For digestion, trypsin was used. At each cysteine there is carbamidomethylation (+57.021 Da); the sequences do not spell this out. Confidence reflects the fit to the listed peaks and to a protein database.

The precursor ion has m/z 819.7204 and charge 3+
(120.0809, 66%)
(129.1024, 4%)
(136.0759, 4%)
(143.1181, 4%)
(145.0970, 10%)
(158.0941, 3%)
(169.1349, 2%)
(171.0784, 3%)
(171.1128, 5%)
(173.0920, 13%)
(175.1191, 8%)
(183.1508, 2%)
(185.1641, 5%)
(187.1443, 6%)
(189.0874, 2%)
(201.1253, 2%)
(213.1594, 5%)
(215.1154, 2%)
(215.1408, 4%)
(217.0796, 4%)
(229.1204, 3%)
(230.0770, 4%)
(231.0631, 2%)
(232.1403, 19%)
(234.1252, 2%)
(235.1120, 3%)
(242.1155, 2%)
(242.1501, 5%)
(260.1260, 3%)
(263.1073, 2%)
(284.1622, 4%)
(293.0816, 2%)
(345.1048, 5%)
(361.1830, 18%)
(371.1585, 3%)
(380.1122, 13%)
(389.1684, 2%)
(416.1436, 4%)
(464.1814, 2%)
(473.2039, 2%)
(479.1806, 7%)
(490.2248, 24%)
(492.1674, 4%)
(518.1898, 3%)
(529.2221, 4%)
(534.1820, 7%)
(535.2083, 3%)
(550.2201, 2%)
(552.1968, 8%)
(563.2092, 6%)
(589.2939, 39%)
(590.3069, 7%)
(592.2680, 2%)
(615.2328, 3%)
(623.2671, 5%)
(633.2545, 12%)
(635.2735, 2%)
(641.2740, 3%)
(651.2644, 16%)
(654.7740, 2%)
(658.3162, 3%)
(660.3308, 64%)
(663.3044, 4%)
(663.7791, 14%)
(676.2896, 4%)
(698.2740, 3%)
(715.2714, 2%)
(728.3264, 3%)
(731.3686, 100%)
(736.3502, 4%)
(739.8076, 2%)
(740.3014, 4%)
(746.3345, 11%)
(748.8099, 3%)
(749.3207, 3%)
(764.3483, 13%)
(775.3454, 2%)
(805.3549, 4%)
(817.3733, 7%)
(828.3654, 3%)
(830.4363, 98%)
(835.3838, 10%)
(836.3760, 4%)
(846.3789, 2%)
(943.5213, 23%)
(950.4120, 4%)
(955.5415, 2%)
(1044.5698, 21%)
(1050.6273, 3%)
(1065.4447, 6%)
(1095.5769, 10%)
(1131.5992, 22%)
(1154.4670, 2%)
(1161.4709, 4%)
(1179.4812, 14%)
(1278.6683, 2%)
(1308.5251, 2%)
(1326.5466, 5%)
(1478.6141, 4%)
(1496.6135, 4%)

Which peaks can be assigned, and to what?
175.1191 (y(1)+ +R), 232.1403 (y(2)+ +G), 361.1830 (y(3)+ +E), 490.2248 (y(4)+ +E), 589.2939 (y(5)+ +V), 660.3308 (y(6)+ +A), 731.3686 (y(7)+ +A), 830.4363 (y(8)+ +V), 943.5213 (y(9)+ +I), 1044.5698 (y(10)+ +T), 1131.5992 (y(11)+ +S), 1278.6683 (y(12)+ +F), 173.0920 (b(2)+ +TA), 260.1260 (b(3)+ +S), 389.1684 (b(4)+ +E), 552.1968 (b(5)+ +M[+31.9898]), 651.2644 (b(6)+ +V), 764.3483 (b(7)+ +L), 835.3838 (b(8)+ +A), 950.4120 (b(9)+ +D), 1065.4447 (b(10)+ +D), 1179.4812 (b(11)+ +N), 1326.5466 (b(12)+ +F), 158.0941 (y(1)-NH3+), 215.1154 (y(2)-NH3+), 473.2039 (y(4)-NH3+), 242.1155 (b(3)-H2O+), 371.1585 (b(4)-H2O+), 534.1820 (b(5)-H2O+), 633.2545 (b(6)-H2O+), 746.3345 (b(7)-H2O+), 817.3733 (b(8)-H2O+), 1161.4709 (b(11)-H2O+), 1496.6135 (b(14)-H2O+), 145.0970 (a(2)+), 623.2671 (a(6)+), 736.3502 (a(7)+), 143.1181 (internal-VA-CO), 171.1128 (internal-VA), 185.1641 (internal-VL-CO), 187.1443 (internal-TI-CO), 189.0874 (internal-ST), 201.1253 (internal-VE-CO), 213.1594 (internal-VL), 215.1408 (internal-TI), 217.0796 (internal-SE), 229.1204 (internal-VE), 230.0770 (internal-DN), 231.0631 (internal-DD), 235.1120 (internal-M[+31.9898]V-CO), 242.1501 (internal-VAA), 263.1073 (internal-M[+31.9898]V), 293.0816 (internal-EM[+31.9898]), 345.1048 (internal-DDN), 380.1122 (internal-SEM[+31.9898]), 416.1436 (internal-ADDN), 479.1806 (internal-SEM[+31.9898]V), 120.0809 (immonium F)

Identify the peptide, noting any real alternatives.
TASEM[+31.9898]VLADDNFSTIVAAVEEGR
Certainty: 90%

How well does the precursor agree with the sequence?
The theoretical m/z is 819.7198, which gives an error of +0.7 ppm.